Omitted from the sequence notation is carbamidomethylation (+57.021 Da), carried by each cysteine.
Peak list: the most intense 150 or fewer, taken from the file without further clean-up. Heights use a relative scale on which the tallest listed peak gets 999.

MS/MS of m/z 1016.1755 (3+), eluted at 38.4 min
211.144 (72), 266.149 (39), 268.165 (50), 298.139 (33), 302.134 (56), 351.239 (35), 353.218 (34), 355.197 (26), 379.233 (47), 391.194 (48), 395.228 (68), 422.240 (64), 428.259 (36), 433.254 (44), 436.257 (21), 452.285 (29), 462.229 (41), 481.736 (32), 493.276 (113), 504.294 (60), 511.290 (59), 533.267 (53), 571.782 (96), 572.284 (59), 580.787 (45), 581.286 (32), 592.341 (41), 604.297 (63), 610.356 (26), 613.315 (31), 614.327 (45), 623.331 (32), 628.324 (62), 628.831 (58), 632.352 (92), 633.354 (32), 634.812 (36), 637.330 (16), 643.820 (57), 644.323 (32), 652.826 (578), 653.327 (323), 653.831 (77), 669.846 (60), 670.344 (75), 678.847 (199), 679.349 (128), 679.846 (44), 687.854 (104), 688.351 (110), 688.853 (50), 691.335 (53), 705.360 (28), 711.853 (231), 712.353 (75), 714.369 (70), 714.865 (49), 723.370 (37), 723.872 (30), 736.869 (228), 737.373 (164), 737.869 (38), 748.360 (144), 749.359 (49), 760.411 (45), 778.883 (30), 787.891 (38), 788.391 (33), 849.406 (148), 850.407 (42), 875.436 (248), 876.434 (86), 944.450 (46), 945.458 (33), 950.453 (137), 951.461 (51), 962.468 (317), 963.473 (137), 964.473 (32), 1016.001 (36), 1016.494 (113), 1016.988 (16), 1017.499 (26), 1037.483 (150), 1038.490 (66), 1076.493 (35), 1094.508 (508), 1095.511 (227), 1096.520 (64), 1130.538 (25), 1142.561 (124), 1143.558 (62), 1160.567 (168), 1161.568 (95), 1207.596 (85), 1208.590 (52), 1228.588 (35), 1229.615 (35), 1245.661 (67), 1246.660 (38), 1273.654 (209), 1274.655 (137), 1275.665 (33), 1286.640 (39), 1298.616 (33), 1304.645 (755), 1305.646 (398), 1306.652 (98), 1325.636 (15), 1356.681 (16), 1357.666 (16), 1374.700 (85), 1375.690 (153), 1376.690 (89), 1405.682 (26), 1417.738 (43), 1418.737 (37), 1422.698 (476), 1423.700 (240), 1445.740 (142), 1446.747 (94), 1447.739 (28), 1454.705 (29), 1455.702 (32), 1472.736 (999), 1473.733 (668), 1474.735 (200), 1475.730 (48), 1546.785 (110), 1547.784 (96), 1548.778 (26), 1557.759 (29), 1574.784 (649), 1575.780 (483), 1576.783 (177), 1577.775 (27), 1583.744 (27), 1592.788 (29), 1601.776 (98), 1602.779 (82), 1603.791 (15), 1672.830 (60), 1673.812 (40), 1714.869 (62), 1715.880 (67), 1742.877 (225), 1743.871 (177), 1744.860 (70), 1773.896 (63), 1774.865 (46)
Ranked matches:
#1 RYLAQQDSPTITAEPAPIGSTTGSAAATDR (99%)
Theoretical neutral mass: 3045.5003 Da | Error: +1.4 ppm | Intensity explained: 85% | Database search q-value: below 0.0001 | Taxon: Frankia alni | Precursor neutral mass: 3045.505 Da
What each peak is: 391.194 [y3]; 462.229 [y4]; 533.267 [y5]; 691.335 [y7]; 748.360 [y8]; 849.406 [y9]; 950.453 [y10]; 1037.483 [y11]; 1094.508 [y12]; 1207.596 [y13]; 1304.645 [y14]; 652.826 [y14^2]; 1375.690 [y15]; 688.351 [y15^2]; 1472.736 [y16]; 736.869 [y16^2]; 1601.776 [y17]; 1672.830 [y18]; 433.254 [b3]; 504.294 [b4]; 632.352 [b5]; 760.411 [b6]; 875.436 [b7]; 962.468 [b8]; 481.736 [b8^2]; 1160.567 [b10]; 580.787 [b10^2]; 1273.654 [b11]; 637.330 [b11^2]; 1374.700 [b12]; 687.854 [b12^2]; 1445.740 [b13]; 723.370 [b13^2]; 1574.784 [b14]; 787.891 [b14^2]; 1742.877 [b16]; 1076.493 [y12-H2O]; 1286.640 [y14-H2O]; 643.820 [y14-H2O^2]; 1455.702 [y16-NH3]; 1298.616 [y27-H2O^2]; 944.450 [b8-H2O]; 1142.561 [b10-H2O]; 571.782 [b10-H2O^2]; 628.324 [b11-H2O^2]; 1356.681 [b12-H2O]; 1357.666 [b12-NH3]; 678.847 [b12-H2O^2]; 714.369 [b13-H2O^2]; 1557.759 [b14-NH3]; 778.883 [b14-H2O^2]; 1245.661 [a11]; 1417.738 [a13]; 1546.785 [a14]; 1714.869 [a16]; 211.144 [internal-PI]; 266.149 [internal-PAP]; 268.165 [internal-PIG]; 298.139 [internal-AEP]; 302.134 [internal-TAE]; 355.197 [internal-PIGS]; 379.233 [internal-PAPI]; 436.257 [internal-PAPIG]; 613.315 [internal-PTITAE]; 572.284 [b10-H2O^2 isotope]; 581.286 [b10^2 isotope]; 628.831 [b11-H2O^2 isotope]; 633.354 [b5 isotope]; 644.323 [y14-H2O^2 isotope]; 653.327 [y14^2 isotope]; 653.831 [y14^2 2nd isotope]; 679.349 [b12-H2O^2 isotope]; 679.846 [b12-H2O^2 2nd isotope]; 688.853 [y15^2 isotope]; 714.865 [b13-H2O^2 isotope]; 723.872 [b13^2 isotope]; 737.373 [y16^2 isotope]; 737.869 [y16^2 2nd isotope]; 749.359 [y8 isotope]; 788.391 [b14^2 isotope]; 850.407 [y9 isotope]; 876.434 [b7 isotope]; 945.458 [b8-H2O isotope]; 951.461 [y10 isotope]; 963.473 [b8 isotope]; 964.473 [b8 2nd isotope]; 1038.490 [y11 isotope]; 1095.511 [y12 isotope]; 1096.520 [y12 2nd isotope]; 1143.558 [b10-H2O isotope]; 1161.568 [b10 isotope]; 1208.590 [y13 isotope]; 1246.660 [a11 isotope]; 1274.655 [b11 isotope]; 1275.665 [b11 2nd isotope]; 1305.646 [y14 isotope]; 1306.652 [y14 2nd isotope]; 1376.690 [y15 isotope]; 1418.737 [a13 isotope]; 1446.747 [b13 isotope]; 1447.739 [b13 2nd isotope]; 1473.733 [y16 isotope]; 1474.735 [y16 2nd isotope]; 1475.730 [y16 3rd isotope]; 1547.784 [a14 isotope]; 1548.778 [a14 2nd isotope]; 1575.780 [b14 isotope]; 1576.783 [b14 2nd isotope]; 1577.775 [b14 3rd isotope]; 1602.779 [y17 isotope]; 1603.791 [y17 2nd isotope]; 1715.880 [a16 isotope]; 1743.871 [b16 isotope]; 1744.860 [b16 2nd isotope]
Probably co-isolated: SAPLAAVPPGSAGPSGSAEPGVR (2+), giving 428.259 [y4]; 511.290 [b6]; 610.356 [b7]; 1228.588 [y14]; 1325.636 [y15]; 1422.698 [y16]

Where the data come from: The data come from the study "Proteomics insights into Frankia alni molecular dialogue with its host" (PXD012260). Organism: Frankia alni ACN14a. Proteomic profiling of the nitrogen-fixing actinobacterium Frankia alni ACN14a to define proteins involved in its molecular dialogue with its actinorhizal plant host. Recorded for this sample: strain: ACN14a. The peptides come from proteins digested with trypsin. Recorded on Q Exactive.